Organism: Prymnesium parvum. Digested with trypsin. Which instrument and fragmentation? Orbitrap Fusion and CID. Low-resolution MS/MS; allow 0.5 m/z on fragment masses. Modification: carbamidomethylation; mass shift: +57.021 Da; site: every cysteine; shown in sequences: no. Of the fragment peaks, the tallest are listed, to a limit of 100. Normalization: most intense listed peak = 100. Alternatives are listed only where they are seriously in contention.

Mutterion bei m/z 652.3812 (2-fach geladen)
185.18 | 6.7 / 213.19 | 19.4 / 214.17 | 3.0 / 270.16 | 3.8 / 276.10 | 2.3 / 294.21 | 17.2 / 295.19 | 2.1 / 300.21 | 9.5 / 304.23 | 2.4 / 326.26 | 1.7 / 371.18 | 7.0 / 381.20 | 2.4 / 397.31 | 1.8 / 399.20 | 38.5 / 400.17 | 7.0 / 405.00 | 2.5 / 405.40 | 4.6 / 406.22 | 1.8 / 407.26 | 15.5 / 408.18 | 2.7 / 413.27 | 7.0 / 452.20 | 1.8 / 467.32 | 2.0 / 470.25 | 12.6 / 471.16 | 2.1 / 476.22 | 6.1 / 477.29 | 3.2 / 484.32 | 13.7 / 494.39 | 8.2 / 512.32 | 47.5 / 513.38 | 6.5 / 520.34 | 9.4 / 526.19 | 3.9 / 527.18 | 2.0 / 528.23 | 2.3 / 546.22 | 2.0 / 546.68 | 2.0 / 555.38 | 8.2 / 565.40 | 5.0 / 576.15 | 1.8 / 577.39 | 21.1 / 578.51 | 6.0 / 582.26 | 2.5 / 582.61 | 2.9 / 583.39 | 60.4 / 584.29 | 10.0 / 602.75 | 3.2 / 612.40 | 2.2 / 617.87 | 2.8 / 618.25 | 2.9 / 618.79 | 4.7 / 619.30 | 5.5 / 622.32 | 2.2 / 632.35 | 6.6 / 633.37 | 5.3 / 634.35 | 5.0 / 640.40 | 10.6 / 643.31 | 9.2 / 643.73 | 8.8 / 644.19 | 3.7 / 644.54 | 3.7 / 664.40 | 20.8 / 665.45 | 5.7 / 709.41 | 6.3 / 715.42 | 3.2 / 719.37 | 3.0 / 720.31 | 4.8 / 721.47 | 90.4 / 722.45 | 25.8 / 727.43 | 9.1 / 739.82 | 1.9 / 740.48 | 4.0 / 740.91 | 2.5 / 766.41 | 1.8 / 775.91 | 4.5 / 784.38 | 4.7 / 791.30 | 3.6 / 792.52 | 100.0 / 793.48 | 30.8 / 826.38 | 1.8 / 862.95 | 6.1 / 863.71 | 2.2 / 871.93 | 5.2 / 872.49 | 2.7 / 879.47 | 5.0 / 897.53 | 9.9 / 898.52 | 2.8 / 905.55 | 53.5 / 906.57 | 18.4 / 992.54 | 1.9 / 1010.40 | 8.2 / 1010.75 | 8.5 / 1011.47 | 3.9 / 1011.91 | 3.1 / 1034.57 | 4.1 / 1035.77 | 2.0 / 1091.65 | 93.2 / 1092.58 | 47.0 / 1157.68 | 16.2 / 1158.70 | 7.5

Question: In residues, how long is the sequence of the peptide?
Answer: Its length is 13 residues.

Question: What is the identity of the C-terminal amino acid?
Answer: K, lysine.

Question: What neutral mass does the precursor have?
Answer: Take the m/z, subtract 1.00728, multiply what remains by 2, and you get 1302.748 Da.

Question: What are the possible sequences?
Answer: {"VIGEIAGSGLLFK": 0.99}

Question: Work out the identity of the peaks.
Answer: 185.18 a2; 213.19 b2; 270.16 b3; 294.21 y2; 371.18 a4; 381.20 b4-18; 399.20 b4; 400.17 b4 iso1; 407.26 y3; 408.18 y3 iso1; 484.32 a5; 494.39 b5-18; 512.32 b5; 513.38 b5 iso1; 520.34 y4; 555.38 a6; 565.40 b6-18; 577.39 y5; 578.51 y5 iso1; 583.39 b6; 584.29 b6 iso1; 612.40 a7; 622.32 b7-18; 640.40 b7; 643.31 parent-18^2; 664.40 y6; 665.45 y6 iso1; 709.41 b8-18; 721.47 y7; 722.45 y7 iso1; 727.43 b8; 766.41 b9-18; 784.38 b9; 792.52 y8; 793.48 y8 iso1; 879.47 b10-18; 897.53 b10; 898.52 b10 iso1; 905.55 y9; 906.57 y9 iso1; 1010.75 b11; 1034.57 y10; 1035.77 y10 iso1; 1091.65 y11; 1092.58 y11 iso1; 1157.68 b12; 1158.70 b12 iso1

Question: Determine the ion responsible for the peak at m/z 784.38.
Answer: Assignment for m/z 784.38: b9, i.e. the first 9 residues (VIGEIAGSG), charge 1+.

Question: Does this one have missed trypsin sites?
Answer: Zero.

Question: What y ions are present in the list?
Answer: y2, y3, y4, y5, y6, y7, y8, y9, y10 and y11.

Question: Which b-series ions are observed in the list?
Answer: b2, b3, b4, b5, b6, b7, b8, b9, b10, b11 and b12.